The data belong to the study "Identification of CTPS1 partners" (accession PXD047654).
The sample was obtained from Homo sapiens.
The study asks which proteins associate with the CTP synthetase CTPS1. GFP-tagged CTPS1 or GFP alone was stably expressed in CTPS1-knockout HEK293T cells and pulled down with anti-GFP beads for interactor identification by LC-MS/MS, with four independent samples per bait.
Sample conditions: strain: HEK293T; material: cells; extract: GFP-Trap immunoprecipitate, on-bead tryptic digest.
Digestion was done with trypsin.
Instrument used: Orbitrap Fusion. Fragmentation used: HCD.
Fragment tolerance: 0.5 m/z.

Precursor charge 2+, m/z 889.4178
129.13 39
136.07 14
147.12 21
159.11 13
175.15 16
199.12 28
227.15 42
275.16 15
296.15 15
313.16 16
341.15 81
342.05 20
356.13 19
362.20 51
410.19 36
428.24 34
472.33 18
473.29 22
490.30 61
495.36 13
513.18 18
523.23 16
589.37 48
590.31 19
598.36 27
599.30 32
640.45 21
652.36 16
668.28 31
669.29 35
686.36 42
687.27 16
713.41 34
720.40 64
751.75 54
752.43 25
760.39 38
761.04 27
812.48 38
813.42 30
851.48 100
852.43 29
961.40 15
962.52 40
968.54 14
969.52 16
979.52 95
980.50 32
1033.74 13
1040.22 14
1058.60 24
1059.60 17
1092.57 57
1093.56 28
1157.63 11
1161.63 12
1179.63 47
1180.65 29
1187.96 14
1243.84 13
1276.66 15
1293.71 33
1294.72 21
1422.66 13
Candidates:
* (pyro)-QFPENSLQMMVQSGAK (confidence 99%)
Modified residues: cyclisation to pyroglutamate on the N-terminus
Formula: C76H120N20O25S2
Calculated monoisotopic mass: 1776.8175 Da
Observed mass: 1776.821 Da
Order not shown by the fragments: Q1-F2, G14-A15
Fragment assignments: {"129.13": "y1-H2O", "147.12": "y1", "275.16": "y3", "356.13": "b3", "362.20": "y4", "472.33": "y5-H2O", "473.29": "y5-NH3", "490.30": "y5", "589.37": "y6", "590.31": "y6+i", "599.30": "b5", "668.28": "b6-H2O", "669.29": "b6-NH3", "686.36": "b6", "687.27": "b6+i", "720.40": "y7", "760.39": "y14(2+)", "851.48": "y8", "852.43": "y8+i", "979.52": "y9", "980.50": "y9+i", "1058.60": "b9", "1059.60": "b9+i", "1092.57": "y10", "1093.56": "y10+i", "1161.63": "y11-H2O", "1179.63": "y11", "1180.65": "y11+i", "1276.66": "y12-NH3", "1293.71": "y12", "1294.72": "y12+i", "1422.66": "y13"}